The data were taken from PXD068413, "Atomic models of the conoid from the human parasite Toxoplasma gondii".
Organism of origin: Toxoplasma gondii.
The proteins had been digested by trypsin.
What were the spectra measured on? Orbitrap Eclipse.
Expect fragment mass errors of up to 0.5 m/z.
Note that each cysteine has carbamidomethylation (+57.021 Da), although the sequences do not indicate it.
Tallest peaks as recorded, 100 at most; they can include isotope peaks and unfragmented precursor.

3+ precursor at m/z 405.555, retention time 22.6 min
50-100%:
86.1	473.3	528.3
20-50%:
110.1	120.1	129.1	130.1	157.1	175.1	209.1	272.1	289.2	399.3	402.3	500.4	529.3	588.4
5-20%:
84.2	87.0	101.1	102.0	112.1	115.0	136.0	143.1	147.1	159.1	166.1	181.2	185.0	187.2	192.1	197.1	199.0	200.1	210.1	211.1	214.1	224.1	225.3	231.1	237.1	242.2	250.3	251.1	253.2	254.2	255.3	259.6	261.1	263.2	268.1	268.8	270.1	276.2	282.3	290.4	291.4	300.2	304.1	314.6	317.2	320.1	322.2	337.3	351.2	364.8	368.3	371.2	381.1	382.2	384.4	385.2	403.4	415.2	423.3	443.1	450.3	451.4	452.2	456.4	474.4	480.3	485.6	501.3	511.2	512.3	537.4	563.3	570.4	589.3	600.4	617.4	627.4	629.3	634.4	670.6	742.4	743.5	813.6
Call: LREEVDALNR, high
Elemental formula: C50H87N17O18
Monoisotopic mass: 1213.6415 Da
Explained intensity: 41%
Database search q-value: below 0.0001
From protein: Uncharacterized protein (TGME49_292950, A0A125YMU5)
Protein's organism: Toxoplasma gondii
Matched peaks: 86.1 (Imm-L/I), 157.1 (y1-18), 175.1 (y1), 242.2 (a2), 253.2 (b2-17), 272.1 (y2-17), 289.2 (y2), 399.3 (b3), 402.3 (y3), 403.4 (y3 isotope), 473.3 (y4), 474.4 (y4 isotope), 500.4 (a4), 528.3 (b4), 588.4 (y5), 589.3 (y5 isotope), 627.4 (b5), 742.4 (b6), 813.6 (b7)